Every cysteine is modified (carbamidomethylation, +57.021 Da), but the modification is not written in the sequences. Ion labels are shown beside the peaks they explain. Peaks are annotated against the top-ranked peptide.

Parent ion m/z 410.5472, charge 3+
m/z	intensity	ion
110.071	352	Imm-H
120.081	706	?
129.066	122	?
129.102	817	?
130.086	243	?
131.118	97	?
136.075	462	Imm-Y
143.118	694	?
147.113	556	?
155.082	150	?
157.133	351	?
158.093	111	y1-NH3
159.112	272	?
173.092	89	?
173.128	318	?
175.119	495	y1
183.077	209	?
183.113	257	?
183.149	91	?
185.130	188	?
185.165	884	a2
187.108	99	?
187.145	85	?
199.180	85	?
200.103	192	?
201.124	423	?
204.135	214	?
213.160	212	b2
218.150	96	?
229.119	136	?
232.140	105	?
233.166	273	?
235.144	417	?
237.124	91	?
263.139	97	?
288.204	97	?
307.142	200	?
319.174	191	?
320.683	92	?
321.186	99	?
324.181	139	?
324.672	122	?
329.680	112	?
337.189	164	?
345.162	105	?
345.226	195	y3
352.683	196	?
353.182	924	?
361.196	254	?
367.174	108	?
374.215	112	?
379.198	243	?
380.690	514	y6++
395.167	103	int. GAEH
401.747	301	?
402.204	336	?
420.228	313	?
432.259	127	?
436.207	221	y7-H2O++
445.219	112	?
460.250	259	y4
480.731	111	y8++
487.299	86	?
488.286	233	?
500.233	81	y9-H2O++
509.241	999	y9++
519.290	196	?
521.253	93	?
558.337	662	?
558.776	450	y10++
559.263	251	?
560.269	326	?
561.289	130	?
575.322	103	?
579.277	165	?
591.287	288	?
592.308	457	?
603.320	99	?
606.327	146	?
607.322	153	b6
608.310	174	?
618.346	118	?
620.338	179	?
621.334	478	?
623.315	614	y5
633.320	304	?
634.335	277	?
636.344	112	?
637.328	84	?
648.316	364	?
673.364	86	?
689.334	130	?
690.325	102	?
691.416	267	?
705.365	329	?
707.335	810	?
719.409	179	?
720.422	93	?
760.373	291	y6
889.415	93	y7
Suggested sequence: IVGAEHYDVAR [99%]
Molecular formula: C54H84N16O17 | Precursor error: -0.2 ppm | Cleavages seen: 9 of 10 | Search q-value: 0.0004 | Observed mass: 1228.620 Da | Specificity: one end was not made by the enzyme | Residues whose order the peaks leave open: V9-A10

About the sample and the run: In terms of species, the sample is from Scophthalmus maximus. The sample: material: liver lipid droplets; time: 48 hours post-injection; treatment: PBS injection (control). The digesting enzyme was trypsin. Instrument: Q Exactive HF, HCD.